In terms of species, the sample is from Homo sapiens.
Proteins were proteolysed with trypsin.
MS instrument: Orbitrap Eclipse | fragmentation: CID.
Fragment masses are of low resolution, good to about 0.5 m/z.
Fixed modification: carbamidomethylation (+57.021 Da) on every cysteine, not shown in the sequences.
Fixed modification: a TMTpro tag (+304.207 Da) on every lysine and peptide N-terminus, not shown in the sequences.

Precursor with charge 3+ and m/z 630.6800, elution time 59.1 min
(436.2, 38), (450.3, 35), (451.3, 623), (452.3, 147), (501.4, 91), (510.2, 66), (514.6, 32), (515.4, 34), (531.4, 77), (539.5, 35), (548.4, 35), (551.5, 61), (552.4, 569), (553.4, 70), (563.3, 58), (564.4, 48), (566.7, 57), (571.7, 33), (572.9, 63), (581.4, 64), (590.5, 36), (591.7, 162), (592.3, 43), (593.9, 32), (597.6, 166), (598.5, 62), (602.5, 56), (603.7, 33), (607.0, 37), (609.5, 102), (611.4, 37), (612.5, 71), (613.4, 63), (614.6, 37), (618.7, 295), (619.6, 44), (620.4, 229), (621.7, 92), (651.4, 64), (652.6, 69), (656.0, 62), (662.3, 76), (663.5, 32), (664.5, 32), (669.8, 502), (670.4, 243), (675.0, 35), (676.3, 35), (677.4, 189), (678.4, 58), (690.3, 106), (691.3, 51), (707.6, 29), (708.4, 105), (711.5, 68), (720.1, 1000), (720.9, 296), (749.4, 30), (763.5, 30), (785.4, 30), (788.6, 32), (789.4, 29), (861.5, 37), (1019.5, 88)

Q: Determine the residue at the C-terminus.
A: K (lysine).

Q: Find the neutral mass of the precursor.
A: Result 1889.018 Da; calc: (m/z − 1.00728) × 3.

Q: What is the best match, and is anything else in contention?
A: EGWPSSAYGVTK, very high

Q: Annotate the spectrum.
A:
| m/z | ion |
|---|---|
| 720.1 | y11-18(2+) or b11(2+) |
| 451.3 | y1 |
| 552.4 | y2 |
| 669.8 | b10(2+) |
| 620.4 | b9(2+) |
| 677.4 | b3 |
| 591.7 | b8(2+) |
| 452.3 | y1 M+1 |
| 708.4 | y4 |
| 501.4 | b7-18(2+) |
| 1019.5 | b7 |
| 553.4 | y2 M+1 |
| 651.4 | y3 |
| 678.4 | b3 M+1 |
| 861.5 | b5 |

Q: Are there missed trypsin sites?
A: There are none.

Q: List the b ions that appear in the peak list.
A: b3, b5, b7, b8, b9 and b10.

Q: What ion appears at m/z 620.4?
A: The ion at m/z 620.4 is b9(2+), corresponding to the first 9 residues (EGWPSSAYG), charge 2+.

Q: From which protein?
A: Carbonyl reductase [NADPH] 1 (CBR1, P16152), residues 187 to 198.